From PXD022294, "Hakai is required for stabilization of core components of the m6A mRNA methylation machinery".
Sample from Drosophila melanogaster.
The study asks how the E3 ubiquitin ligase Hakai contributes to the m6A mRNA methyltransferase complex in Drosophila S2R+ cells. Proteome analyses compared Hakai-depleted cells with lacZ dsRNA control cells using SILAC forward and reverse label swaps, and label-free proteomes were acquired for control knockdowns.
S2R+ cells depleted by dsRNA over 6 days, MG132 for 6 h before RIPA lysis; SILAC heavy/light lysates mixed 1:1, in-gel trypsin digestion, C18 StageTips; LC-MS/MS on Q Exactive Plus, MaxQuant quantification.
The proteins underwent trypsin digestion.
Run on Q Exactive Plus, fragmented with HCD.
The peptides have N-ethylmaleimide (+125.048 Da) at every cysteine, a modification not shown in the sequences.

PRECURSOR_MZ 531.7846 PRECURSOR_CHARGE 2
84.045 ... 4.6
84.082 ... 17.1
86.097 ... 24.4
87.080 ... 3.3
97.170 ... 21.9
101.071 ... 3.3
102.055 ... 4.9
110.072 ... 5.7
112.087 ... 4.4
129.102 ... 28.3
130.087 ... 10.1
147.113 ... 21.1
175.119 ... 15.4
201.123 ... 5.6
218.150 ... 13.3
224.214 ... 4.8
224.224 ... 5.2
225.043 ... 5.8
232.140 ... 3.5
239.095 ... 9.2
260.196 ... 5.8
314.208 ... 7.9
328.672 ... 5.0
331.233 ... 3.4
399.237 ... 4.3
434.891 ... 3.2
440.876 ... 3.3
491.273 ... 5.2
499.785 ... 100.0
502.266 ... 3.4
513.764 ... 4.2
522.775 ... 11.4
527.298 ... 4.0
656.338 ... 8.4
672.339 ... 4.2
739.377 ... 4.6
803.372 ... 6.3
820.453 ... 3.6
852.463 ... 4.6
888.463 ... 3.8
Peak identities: 84.045 (immonium E-H2O), 84.082 (immonium K-NH3), 86.097 (immonium L/I), 101.071 (immonium Q), 102.055 (immonium E), 112.087 (immonium R-NH3), 129.102 (y1-H2O), 130.087 (y1-NH3), 147.113 (y1), 260.196 (y2), 328.672 (b5++), 399.237 (b3), 499.785 (p-CH4SO++), 522.775 (p-H2O++), 527.298 (b4), 656.338 (b5), 739.377 (b6-CH4SO), 803.372 (b6), 852.463 (b7-CH4SO)
Suggested sequence: RLEQEM[Oxidation]IK
Probability correct: 99%
Modified residues: oxidation on M6
Chemical formula: C44H79N13O15S
Error: +0.7 ppm
Matched intensity: 67%
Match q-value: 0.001
Observed mass: 1061.555 Da
Order not fixed by the main ion series: R1-E3